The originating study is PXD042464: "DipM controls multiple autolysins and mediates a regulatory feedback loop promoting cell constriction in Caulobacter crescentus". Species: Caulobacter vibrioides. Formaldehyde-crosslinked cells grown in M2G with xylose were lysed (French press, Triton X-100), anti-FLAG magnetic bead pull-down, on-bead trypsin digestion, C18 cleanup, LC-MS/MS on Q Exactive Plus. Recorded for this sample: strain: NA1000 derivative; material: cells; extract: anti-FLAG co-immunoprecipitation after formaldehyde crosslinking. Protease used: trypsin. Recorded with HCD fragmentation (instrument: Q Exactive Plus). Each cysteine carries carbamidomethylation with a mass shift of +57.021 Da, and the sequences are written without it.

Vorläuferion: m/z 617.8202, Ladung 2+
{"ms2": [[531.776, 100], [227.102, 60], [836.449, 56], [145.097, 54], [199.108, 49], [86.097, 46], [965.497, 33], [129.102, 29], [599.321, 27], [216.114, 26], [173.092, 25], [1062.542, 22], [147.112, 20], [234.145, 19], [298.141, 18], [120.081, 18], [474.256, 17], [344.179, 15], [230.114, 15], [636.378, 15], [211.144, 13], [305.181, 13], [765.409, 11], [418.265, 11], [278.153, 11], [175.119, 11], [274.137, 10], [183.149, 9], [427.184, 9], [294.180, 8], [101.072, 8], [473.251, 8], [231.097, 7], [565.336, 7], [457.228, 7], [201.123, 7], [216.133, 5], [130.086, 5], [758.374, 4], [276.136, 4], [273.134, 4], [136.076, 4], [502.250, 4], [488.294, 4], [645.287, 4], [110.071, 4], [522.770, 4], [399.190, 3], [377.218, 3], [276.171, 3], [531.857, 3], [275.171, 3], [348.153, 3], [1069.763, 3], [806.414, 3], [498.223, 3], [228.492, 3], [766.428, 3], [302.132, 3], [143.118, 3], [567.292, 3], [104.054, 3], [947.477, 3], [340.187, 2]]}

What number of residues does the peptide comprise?
12 residues.

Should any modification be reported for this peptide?
The answer is no.

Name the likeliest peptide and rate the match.
TAPEAEAFLASK
Match probability: 0.99

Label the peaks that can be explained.
y10^2 531.776
internal PE 227.102
y8 836.449
a2 145.097
internal PE-28 199.108
L/I immonium 86.097
y9 965.497
y1-18 129.102
b2 173.092
y10 1062.542
y1 147.112
y2 234.145
internal APE 298.141
F immonium 120.081
y6 636.378
y3 305.181
y7 765.409
y4 418.265
internal PEAE 427.184
y5 565.336
y2-18 216.133
y1-17 130.086
internal PEAEAF 645.287
y10-18^2 522.770
b4 399.190
internal EAF 348.153
y11^2 567.292
y9-18 947.477

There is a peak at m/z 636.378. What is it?
Ion: y6. m/z: 636.378. Corresponds to the last 6 residues (AFLASK), charge 1+.